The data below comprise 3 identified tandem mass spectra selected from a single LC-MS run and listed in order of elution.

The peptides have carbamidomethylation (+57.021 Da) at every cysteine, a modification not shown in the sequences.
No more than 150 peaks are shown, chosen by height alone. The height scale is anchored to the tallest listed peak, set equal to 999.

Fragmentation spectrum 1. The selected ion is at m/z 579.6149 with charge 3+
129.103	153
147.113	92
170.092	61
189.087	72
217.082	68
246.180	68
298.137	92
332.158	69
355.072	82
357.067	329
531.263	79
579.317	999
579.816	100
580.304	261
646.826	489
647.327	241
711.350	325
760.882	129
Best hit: DTVEPDRTSSSTSQVK
Probability correct: 0.90
Competing matches: n/a
Peak annotations:
m/z 129.10: y1-18
m/z 147.11: y1
m/z 189.09: a2
m/z 217.08: b2
m/z 246.18: y2
m/z 298.14: b3-18
m/z 646.83: y12^2+
m/z 647.33: y12^2+ M+1
m/z 711.35: y13^2+
m/z 760.88: y14^2+

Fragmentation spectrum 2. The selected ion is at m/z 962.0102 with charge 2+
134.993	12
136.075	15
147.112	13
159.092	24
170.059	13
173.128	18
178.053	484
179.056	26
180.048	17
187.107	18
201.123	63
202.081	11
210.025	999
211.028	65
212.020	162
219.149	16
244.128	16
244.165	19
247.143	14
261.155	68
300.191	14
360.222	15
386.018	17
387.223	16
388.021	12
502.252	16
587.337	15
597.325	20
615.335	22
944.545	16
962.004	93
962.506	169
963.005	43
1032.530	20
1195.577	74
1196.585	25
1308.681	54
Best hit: SLVSDLIYKENEATVNK
Probability correct: 0.99
Competing matches: n/a
Peak annotations:
m/z 136.08: immonium Y
m/z 147.11: y1
m/z 173.13: a2
m/z 201.12: b2
m/z 244.13: y2-17
m/z 261.16: y2
m/z 300.19: b3
m/z 360.22: y3
m/z 387.22: b4
m/z 502.25: b5
m/z 587.34: a6
m/z 597.33: b6-18
m/z 615.34: b6
m/z 962.00: precursor^2+
m/z 962.51: precursor^2+ M+1
m/z 963.01: precursor^2+ M+2
m/z 1032.53: y9
m/z 1308.68: y11

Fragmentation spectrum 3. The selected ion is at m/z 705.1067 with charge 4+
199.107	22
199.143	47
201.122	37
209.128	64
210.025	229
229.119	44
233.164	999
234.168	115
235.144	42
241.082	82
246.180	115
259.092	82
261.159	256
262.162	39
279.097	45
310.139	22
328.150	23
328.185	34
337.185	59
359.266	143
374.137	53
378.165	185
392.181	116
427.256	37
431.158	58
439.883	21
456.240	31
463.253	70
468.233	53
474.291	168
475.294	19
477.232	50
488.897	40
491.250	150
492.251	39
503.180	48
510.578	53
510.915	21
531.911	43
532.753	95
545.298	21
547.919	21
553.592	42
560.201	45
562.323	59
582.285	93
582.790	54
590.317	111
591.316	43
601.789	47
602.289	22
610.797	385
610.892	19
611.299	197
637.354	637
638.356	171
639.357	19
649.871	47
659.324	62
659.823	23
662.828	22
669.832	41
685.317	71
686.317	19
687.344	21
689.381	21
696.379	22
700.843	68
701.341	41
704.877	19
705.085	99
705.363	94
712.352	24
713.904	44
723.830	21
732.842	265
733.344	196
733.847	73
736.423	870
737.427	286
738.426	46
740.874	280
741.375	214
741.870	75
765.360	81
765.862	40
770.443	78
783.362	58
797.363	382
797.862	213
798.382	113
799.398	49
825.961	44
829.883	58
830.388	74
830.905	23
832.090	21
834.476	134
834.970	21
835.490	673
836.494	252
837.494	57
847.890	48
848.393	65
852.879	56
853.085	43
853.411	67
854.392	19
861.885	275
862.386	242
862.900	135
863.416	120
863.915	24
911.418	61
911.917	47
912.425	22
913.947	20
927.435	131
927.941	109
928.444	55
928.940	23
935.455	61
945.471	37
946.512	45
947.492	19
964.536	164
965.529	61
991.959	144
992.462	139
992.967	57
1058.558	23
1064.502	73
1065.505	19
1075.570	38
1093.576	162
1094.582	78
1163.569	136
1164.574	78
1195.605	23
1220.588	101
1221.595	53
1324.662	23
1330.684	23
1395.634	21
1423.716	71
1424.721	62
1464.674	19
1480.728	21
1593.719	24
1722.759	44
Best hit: FIPTEKNDIHEVGPM[+15.9949]EEVVYDLVK
Probability correct: 0.98
Competing matches: n/a
Peak annotations:
m/z 199.11: internal-PT
m/z 199.14: internal-VV
m/z 201.12: internal-DI-28
m/z 229.12: internal-DI
m/z 233.16: a2
m/z 234.17: a2 M+1
m/z 241.08: internal-EE-18
m/z 246.18: y2
m/z 259.09: internal-EE
m/z 261.16: b2
m/z 262.16: b2 M+1
m/z 279.10: internal-YD
m/z 310.14: internal-PTE-18
m/z 328.15: internal-PTE
m/z 328.19: internal-EVV
m/z 359.27: y3
m/z 374.14: internal-PM[+15.9949]E
m/z 378.17: internal-VYD
m/z 392.18: internal-YDL
m/z 431.16: internal-GPM[+15.9949]E
m/z 474.29: y4
m/z 475.29: y4 M+1
m/z 477.23: internal-VVYD
m/z 491.25: internal-EVVY
m/z 492.25: internal-EVVY M+1
m/z 503.18: internal-PM[+15.9949]EE
m/z 637.35: y5
m/z 638.36: y5 M+1
m/z 639.36: y5 M+2
m/z 662.83: b11^2+
m/z 685.32: internal-PTEKND
m/z 686.32: internal-PTEKND M+1
m/z 700.84: precursor-17^4+
m/z 736.42: y6
m/z 737.43: y6 M+1
m/z 738.43: y6 M+2
m/z 740.87: b13^2+
m/z 741.38: b13^2+ M+1
m/z 741.87: b13^2+ M+2
m/z 835.49: y7
m/z 836.49: y7 M+1
m/z 837.49: y7 M+2
m/z 853.09: y22^3+
m/z 927.44: b16^2+
m/z 927.94: b16^2+ M+1
m/z 928.44: b16^2+ M+2
m/z 928.94: b16^2+ M+3
m/z 945.47: b8
m/z 964.54: y8
m/z 991.96: b17^2+
m/z 992.46: b17^2+ M+1
m/z 992.97: b17^2+ M+2
m/z 1058.56: b9
m/z 1075.57: y9-18
m/z 1093.58: y9
m/z 1094.58: y9 M+1
m/z 1195.61: b10
m/z 1324.66: b11
m/z 1330.68: y12-64
m/z 1423.72: b12
m/z 1424.72: b12 M+1
m/z 1480.73: b13

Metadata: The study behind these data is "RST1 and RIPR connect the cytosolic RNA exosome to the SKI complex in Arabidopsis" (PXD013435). Sample origin: Arabidopsis thaliana. Co-immunoprecipitation proteomics in Arabidopsis flower buds to identify partners of the cytosolic RNA exosome. GFP-tagged RST1, RIPR, RRP41, RRP45B/CER7 and RRP45A were used as baits, compared with control IPs (wild type or free GFP with anti-GFP antibodies, and anti-HA IPs). Sample conditions: strain: Col-0; material: flower buds. Proteins were digested with trypsin. The measurements were made on Q Exactive.